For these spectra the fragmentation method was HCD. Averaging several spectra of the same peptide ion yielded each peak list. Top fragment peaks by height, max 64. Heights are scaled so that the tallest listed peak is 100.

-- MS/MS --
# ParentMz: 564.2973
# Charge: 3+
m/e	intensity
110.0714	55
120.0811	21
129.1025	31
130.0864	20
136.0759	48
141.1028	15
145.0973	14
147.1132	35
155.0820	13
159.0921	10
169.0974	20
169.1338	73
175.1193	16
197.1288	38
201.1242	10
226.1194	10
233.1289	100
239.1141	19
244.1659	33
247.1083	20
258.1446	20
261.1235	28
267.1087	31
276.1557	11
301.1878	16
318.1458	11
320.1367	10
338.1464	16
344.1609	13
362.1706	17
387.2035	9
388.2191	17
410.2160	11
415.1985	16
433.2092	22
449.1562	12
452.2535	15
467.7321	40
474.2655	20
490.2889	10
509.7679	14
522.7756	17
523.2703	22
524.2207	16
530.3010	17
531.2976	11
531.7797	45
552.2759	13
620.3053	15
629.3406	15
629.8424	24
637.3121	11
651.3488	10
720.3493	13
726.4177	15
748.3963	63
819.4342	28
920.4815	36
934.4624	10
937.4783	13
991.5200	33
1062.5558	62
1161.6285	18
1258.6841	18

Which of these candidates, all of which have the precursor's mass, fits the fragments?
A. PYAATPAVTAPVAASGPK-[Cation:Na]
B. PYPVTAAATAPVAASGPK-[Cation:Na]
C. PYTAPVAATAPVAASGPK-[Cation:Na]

Option C, PYTAPVAATAPVAASGPK-[Cation:Na]. The counts of b and y ions that match are 8 for A, 12 for B and 15 for C.

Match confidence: 0.99
Marked peaks:
169.10  y1
552.28  y6
651.35  y7
748.40  y8
819.43  y9
920.48  y10
991.52  y11
1062.56  y12
531.78  y12^2
1161.63  y13
1258.68  y14
629.84  y14^2
261.12  b2
362.17  b3
433.21  b4
522.78  y12-H2O^2
523.27  y12-NH3^2
344.16  b3-H2O
415.20  b4-H2O
233.13  a2
155.08  int. GP
169.13  int. PV-CO
197.13  int. PV
136.08  Y immonium